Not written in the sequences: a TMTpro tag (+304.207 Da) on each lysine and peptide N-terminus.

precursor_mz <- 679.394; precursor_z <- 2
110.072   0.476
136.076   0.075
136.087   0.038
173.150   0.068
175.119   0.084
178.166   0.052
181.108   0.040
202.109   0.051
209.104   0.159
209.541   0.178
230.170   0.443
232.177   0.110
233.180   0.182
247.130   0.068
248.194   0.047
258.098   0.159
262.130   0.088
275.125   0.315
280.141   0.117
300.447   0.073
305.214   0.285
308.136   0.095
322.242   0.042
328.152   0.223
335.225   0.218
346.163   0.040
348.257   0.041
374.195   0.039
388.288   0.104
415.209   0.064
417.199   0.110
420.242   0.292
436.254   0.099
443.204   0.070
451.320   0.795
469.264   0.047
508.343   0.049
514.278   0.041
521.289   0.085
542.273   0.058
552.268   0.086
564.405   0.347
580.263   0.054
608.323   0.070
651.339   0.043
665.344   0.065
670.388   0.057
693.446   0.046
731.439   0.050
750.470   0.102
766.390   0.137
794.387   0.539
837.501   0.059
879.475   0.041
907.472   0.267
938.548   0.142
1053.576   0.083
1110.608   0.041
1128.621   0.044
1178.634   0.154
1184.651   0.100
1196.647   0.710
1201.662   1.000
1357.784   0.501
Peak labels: y_1 +K 451.320; y_2 +I 564.405; y_3 +E 693.446; y_4 +G 750.470; y_5 +S 837.501; y_6 +T 938.548; b_1 +D 420.242; b_2 +T 521.289; b_3 +S 608.323; b_4 +G 665.344; b_5 +E 794.387; b_6 +I 907.472; a_5 766.390; a_6 879.475; prec-H2O^2 670.388; prec 1357.784; intact tag 305.214
ID: DTSGEIK - high
Mods: only the fixed ones
Calculated mass: 1356.7746 Da
Cleavages seen: 6 of 6
Species: Homo sapiens
Observed mass: 1356.773 Da

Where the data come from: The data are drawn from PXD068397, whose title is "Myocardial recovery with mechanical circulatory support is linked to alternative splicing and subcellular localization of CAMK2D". Taxon: Homo sapiens. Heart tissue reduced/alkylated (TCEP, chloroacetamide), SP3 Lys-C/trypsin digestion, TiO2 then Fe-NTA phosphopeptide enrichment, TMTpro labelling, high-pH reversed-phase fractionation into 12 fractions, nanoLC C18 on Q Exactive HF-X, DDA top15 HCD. The digestion used trypsin. Acquired on Q Exactive HF-X. Charge deconvolution was applied to those fragments whose charge was readable.